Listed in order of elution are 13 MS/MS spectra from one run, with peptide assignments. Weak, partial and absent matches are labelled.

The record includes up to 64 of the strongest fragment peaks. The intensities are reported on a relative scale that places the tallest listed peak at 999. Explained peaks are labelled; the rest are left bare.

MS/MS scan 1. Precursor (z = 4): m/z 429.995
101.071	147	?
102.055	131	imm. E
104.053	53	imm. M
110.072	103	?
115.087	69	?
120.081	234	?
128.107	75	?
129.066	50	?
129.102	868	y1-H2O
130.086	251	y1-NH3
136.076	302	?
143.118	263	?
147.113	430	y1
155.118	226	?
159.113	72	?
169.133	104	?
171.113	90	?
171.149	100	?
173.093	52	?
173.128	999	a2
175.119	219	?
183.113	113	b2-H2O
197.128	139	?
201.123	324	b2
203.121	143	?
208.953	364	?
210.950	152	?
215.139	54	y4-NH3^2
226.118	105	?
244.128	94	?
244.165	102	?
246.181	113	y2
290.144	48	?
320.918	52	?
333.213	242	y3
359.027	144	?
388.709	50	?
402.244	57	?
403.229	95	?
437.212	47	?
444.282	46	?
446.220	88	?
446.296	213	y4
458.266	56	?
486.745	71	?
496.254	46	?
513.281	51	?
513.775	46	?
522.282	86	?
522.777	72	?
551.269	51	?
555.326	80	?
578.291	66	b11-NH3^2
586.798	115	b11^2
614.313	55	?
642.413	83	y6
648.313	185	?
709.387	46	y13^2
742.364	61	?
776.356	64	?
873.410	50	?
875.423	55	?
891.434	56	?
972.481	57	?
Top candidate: TVVMDKSKGEPVISVK (99%)
Calculated mass: 1715.9492 Da
Protein: Scaffold attachment factor B2 (SAFB2, Q14151)
Location: 571-586
Order not fixed by the main ion series: T1-V2, M4-E10

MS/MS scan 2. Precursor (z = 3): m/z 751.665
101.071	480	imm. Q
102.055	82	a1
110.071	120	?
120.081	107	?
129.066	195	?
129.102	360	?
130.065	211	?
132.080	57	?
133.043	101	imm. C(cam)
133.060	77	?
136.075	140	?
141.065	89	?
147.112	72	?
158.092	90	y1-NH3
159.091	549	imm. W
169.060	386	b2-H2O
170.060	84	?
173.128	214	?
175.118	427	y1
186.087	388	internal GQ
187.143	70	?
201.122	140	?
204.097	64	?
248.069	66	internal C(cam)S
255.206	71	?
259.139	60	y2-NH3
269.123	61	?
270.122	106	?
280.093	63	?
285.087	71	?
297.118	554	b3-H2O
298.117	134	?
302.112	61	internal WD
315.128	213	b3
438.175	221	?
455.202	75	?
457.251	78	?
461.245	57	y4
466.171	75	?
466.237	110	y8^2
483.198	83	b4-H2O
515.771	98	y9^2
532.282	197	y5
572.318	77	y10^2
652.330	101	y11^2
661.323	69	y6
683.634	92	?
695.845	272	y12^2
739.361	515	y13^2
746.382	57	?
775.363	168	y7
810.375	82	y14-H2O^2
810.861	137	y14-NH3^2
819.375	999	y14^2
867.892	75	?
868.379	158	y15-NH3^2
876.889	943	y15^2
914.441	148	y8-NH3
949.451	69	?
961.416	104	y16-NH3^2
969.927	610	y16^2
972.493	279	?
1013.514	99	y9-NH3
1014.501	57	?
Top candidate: EGQWDC(cam)SSC(cam)LVRNEANATR (99%)
Calculated mass: 2251.9699 Da
Protein: E3 SUMO-protein ligase RanBP2 (RANBP2, P49792)
Location: 1544-1562
Order not fixed by the main ion series: E1-Q3, N16-T18

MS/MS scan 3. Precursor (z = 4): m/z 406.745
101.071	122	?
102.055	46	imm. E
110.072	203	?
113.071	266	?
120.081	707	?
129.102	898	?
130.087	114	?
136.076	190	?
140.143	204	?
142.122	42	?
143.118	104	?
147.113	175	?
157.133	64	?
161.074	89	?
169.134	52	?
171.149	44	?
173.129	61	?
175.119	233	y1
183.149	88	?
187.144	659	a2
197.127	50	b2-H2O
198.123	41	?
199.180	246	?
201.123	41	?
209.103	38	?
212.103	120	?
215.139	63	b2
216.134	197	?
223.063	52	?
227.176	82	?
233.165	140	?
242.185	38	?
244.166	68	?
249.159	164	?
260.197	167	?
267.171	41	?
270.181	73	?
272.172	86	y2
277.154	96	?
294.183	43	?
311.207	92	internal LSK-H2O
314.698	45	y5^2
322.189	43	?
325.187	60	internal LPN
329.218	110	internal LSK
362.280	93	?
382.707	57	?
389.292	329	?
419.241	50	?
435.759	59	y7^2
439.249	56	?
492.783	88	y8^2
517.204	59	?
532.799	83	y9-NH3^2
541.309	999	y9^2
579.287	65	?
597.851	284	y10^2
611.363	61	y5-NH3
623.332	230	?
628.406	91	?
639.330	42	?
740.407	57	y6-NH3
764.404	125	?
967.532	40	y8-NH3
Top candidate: TLSKLPNLESLRPR (99%)
Calculated mass: 1622.9468 Da
Protein: KAT8 regulatory NSL complex subunit 1 (KANSL1, Q7Z3B3)
Location: 328-341
Order not fixed by the main ion series: T1-L2, S3-K4, L8-E9, S10-R12

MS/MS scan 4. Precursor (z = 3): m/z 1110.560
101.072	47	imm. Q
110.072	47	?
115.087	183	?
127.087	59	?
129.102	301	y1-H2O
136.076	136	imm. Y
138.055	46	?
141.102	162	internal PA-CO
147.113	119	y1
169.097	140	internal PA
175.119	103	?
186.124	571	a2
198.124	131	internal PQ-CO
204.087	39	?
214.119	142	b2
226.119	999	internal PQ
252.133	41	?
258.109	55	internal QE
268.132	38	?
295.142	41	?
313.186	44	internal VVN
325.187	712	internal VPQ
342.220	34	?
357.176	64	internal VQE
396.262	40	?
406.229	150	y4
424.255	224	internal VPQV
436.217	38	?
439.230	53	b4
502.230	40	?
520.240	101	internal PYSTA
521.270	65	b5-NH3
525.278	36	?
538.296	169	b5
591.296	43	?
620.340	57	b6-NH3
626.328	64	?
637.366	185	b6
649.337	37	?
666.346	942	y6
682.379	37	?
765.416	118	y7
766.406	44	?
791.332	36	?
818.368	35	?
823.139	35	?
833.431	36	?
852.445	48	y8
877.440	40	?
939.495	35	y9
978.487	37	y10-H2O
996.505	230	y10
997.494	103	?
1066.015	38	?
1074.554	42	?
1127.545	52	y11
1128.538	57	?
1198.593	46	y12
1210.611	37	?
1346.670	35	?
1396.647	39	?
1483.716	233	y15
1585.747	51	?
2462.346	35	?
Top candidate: NVPQVVNVQELKN(deam)NPATPSTAMGSSVPYSTAK (30%); alternatively NVPQVVNVQELKNN(deam)PATPSTAMGSSVPYSTAK (20%); alternatively NVPQVVNVQ(deam)ELKNNPATPSTAMGSSVPYSTAK (15%); alternatively NVPQVVN(deam)VQELKNNPATPSTAMGSSVPYSTAK (10%)
The site of the modification is ambiguous.

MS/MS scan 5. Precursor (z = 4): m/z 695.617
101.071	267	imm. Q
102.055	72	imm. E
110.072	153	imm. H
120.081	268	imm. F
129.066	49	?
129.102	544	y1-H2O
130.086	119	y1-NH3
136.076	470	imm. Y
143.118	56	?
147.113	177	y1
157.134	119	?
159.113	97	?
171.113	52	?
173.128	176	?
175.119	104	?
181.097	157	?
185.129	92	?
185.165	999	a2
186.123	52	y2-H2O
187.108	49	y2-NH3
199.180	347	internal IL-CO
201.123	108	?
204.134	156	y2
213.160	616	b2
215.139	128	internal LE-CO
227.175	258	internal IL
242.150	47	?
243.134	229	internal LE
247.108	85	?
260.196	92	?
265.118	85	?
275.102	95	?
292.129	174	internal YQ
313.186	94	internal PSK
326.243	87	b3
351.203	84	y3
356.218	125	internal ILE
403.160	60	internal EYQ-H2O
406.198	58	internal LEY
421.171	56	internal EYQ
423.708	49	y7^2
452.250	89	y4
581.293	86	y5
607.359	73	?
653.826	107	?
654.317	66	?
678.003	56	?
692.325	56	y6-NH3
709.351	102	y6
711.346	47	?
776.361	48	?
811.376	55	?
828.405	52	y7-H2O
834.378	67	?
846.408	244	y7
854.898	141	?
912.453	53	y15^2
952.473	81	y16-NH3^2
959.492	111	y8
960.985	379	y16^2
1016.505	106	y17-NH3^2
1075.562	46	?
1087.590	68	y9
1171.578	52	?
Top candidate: IVILEYQPSKNMFEKIHQETFGK (99%)
Calculated mass: 2778.4415 Da
Protein: Splicing factor 3B subunit 3 (SF3B3, Q15393)
Location: 87-109
Order not fixed by the main ion series: I1-V2, L4-Q7, S9-E14

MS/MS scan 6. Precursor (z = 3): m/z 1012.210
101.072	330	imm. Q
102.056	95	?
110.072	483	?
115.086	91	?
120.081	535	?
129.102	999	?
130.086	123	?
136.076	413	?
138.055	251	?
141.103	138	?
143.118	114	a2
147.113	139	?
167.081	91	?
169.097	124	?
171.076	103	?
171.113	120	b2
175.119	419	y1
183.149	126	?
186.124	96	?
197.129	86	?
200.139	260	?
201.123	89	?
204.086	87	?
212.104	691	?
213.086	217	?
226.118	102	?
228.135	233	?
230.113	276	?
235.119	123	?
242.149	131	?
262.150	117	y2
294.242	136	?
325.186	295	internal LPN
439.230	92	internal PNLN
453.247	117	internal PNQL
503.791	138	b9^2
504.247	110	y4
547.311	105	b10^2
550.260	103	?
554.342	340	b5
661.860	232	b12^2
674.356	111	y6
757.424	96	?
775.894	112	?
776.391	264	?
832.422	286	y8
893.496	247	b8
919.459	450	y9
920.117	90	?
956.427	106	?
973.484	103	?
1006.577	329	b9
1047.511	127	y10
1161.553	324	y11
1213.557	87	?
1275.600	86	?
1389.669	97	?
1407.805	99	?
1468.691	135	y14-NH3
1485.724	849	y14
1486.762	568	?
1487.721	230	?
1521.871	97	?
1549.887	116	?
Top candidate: GLNLRPNQLSTQILPNLNQSGTGLNQSR as its M+1 isotope (80%); alternatively GLNLRPNQLSTQILPN(deam)LNQSGTGLNQSR (5%)
The 1 Da shift has two readings: isotope or deamidation.
Protein: Mastermind-like protein 2 (MAML2, Q8IZL2)
Location: 1046-1073

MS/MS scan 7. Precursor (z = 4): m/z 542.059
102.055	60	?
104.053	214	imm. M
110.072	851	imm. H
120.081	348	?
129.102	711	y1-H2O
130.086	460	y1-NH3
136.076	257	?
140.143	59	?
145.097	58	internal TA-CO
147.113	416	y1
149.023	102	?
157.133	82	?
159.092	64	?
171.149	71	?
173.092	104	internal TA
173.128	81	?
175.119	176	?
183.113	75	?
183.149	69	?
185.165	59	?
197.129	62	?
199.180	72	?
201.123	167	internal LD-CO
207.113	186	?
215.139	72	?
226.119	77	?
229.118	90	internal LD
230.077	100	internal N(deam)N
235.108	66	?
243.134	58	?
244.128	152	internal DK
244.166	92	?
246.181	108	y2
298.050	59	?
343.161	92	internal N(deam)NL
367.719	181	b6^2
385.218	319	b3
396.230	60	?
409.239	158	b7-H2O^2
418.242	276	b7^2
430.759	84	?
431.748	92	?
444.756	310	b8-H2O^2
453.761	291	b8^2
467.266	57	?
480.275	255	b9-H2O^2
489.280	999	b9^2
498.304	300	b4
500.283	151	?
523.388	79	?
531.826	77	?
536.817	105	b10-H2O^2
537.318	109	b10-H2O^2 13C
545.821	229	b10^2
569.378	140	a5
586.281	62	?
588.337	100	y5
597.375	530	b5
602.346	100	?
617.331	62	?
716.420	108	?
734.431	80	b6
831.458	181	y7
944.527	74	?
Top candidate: RLDLVHTAALMLDKN(deam)NLVK (50%); alternatively RLDLVHTAALMLDKNN(deam)LVK (50%)
The site of the modification is ambiguous.
Protein: U5 small nuclear ribonucleoprotein 200 kDa helicase (SNRNP200, O75643)
Location: 953-971

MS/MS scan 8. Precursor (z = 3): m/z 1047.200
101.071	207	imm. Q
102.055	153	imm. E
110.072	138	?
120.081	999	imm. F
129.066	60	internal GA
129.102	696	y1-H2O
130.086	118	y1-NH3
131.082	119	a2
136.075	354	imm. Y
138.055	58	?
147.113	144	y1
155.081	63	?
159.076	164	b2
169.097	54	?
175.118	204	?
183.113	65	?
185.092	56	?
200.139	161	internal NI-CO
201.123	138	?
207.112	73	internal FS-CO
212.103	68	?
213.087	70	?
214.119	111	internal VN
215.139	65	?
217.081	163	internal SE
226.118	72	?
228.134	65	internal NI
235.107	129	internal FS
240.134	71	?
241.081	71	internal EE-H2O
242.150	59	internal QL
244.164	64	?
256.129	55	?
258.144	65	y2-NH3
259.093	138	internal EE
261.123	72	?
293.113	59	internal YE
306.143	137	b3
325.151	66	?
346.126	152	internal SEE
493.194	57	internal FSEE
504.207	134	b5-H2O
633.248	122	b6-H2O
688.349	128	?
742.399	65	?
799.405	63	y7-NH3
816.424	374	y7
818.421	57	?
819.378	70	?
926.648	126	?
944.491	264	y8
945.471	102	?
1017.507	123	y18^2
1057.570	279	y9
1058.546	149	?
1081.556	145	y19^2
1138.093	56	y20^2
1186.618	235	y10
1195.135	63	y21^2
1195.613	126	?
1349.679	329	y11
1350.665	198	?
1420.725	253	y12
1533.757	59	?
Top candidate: SAFSEEVNIKTAEAQLAYELQGAREQQK as its M+1 isotope (85%); alternatively SAFSEEVN(deam)IKTAEAQLAYELQGAREQQK (5%)
The 1 Da shift has two readings: isotope or deamidation.
Calculated mass: 3137.5629 Da
Protein: Flotillin-2 (FLOT2, Q14254)
Location: 224-251
Order not fixed by the main ion series: S1-A2, S4-V7, T11-L16, G22-Q27

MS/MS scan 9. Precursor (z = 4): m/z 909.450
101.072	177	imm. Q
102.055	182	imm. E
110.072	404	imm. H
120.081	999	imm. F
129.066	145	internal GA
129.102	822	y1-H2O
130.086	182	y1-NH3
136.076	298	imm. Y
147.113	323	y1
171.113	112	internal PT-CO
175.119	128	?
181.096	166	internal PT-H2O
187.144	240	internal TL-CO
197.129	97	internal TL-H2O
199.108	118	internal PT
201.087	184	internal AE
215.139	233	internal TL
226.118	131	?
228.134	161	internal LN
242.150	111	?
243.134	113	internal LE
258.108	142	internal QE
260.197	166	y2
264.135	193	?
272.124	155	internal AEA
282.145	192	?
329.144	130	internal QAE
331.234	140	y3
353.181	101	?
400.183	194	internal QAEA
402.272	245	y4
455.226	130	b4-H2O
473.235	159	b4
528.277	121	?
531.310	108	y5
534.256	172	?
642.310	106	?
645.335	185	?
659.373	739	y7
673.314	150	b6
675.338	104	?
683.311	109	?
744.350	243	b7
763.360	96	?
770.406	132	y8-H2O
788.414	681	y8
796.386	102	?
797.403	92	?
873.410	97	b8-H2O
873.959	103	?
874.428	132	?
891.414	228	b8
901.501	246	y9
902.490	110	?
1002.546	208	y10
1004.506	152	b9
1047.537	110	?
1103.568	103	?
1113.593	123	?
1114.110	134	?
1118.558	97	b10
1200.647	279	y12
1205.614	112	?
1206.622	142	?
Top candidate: DTKQAEAFLNNQEYVLAHTEMPTTLEGAEAAIK as its M+1 isotope (90%)
Calculated mass: 3632.7668 Da
Protein: Spectrin beta chain, non-erythrocytic 1 (SPTBN1, Q01082)
Location: 1177-1209
Order not fixed by the main ion series: D1-Q4, A5-E6, N11-M21, P22-T23, G27-A28

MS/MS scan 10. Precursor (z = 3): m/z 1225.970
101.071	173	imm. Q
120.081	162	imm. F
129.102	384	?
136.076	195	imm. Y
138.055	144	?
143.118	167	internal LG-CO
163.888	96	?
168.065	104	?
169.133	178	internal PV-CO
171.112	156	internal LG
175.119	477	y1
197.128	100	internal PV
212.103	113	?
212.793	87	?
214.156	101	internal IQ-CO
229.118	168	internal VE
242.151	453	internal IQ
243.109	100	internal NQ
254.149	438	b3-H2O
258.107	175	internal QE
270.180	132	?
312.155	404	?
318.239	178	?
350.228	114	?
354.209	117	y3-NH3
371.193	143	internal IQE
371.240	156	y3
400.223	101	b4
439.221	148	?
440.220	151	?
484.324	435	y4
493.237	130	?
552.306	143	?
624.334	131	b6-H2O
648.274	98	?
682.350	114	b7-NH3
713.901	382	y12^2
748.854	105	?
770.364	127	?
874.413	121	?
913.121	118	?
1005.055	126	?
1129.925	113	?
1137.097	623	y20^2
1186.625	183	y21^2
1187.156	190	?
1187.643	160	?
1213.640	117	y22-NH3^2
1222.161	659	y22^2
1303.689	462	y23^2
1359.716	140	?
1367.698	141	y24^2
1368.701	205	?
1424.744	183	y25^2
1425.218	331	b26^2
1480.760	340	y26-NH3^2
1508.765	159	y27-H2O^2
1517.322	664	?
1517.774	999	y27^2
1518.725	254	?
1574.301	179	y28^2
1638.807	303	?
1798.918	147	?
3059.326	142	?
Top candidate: GTIQELGQ(deam)NQYAVSGEIFVVDRNTVEITELPVR (60%); alternatively GTIQELGQN(deam)QYAVSGEIFVVDRNTVEITELPVR (25%)
The site of the modification is ambiguous.
Protein: DNA topoisomerase 2-beta (TOP2B, Q02880)
Location: 918-950

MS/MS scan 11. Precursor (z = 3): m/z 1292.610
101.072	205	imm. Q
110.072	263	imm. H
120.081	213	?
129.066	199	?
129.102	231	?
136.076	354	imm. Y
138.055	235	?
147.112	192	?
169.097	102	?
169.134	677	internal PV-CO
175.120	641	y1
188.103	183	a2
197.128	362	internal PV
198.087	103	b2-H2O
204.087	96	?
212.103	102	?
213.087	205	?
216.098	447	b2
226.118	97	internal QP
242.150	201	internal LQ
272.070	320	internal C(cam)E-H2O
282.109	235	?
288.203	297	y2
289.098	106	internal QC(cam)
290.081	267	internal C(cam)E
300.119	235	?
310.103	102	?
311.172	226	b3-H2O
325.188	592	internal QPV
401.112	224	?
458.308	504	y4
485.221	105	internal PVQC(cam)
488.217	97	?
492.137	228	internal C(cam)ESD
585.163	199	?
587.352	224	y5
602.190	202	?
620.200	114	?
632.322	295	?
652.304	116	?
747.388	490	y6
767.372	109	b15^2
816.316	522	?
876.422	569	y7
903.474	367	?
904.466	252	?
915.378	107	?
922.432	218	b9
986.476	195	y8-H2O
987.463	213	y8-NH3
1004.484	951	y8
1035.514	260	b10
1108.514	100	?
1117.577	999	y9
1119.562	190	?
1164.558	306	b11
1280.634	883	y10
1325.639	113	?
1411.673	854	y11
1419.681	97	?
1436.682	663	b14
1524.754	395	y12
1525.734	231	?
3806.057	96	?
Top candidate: NTLQADAAHLESGQPVQC(cam)ESDVIMYIQEC(cam)EGLIR as its M+1 isotope (90%)
Calculated mass: 3873.7972 Da
Protein: Microtubule-actin cross-linking factor 1, isoforms 1/2/3/4/5 (MACF1, Q9UPN3)
Location: 452-485
Order not fixed by the main ion series: N1-T2, L3-H9, S12-Q14, V16-V22, G31-L32

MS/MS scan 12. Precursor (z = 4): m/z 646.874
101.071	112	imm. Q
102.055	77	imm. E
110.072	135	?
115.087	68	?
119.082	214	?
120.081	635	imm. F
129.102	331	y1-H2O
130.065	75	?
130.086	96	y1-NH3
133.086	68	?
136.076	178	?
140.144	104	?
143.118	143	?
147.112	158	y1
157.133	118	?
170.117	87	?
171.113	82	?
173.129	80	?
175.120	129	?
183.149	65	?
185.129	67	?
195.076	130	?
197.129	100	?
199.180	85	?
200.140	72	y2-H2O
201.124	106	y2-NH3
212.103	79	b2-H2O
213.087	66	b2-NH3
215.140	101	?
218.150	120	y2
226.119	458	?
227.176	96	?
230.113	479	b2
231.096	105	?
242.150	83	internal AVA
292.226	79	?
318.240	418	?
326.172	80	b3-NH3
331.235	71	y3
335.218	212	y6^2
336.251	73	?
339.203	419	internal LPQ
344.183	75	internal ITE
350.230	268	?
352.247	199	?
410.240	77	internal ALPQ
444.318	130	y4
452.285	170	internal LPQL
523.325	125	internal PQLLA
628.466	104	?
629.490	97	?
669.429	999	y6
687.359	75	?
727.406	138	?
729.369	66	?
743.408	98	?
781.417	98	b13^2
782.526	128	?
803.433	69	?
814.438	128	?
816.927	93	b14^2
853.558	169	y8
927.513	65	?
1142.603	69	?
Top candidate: TQLDDRTKITELFAVALPQLLAK (90%)
Calculated mass: 2583.4636 Da
Protein: Cohesin subunit SA-2 (STAG2, Q8N3U4)
Location: 555-577
Order not fixed by the main ion series: T1-Q2, L3-F13, A16-L17, P18-Q19

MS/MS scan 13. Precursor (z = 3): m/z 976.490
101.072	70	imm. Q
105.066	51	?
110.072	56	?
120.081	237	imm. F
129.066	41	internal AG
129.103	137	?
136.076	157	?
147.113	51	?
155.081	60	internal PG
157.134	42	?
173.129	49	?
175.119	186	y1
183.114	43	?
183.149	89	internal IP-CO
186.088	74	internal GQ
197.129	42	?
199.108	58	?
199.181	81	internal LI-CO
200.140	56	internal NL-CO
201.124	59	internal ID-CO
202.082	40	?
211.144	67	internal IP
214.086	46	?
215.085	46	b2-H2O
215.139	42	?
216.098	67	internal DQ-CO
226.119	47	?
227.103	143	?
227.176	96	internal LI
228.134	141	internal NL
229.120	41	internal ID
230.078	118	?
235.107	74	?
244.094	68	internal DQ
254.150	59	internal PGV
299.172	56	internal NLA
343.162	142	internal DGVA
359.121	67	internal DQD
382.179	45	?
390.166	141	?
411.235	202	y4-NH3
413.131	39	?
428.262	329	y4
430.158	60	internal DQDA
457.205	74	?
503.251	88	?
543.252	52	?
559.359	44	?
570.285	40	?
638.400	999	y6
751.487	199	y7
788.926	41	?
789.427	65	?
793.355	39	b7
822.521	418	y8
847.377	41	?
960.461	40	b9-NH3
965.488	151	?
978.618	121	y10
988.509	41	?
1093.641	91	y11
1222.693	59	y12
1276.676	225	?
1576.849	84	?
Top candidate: MTEFGNLALIDQDAGQEDGVAIPLPGVR as its M+1 isotope (50%); alternatively MTEFGNLALIDQ(deam)DAGQEDGVAIPLPGVR (15%); alternatively MTEFGNLALIDQDAGQ(deam)EDGVAIPLPGVR (10%); alternatively MTEFGN(deam)LALIDQDAGQEDGVAIPLPGVR (10%)
Protein: Periodic tryptophan protein 2 homolog (PWP2, Q15269)
Location: 663-690

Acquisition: Species sampled: Homo sapiens. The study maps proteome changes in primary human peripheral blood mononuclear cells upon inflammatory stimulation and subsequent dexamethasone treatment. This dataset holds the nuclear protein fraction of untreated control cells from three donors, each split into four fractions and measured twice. The peptides come from proteins digested with trypsin. Fragmentation was carried out by HCD.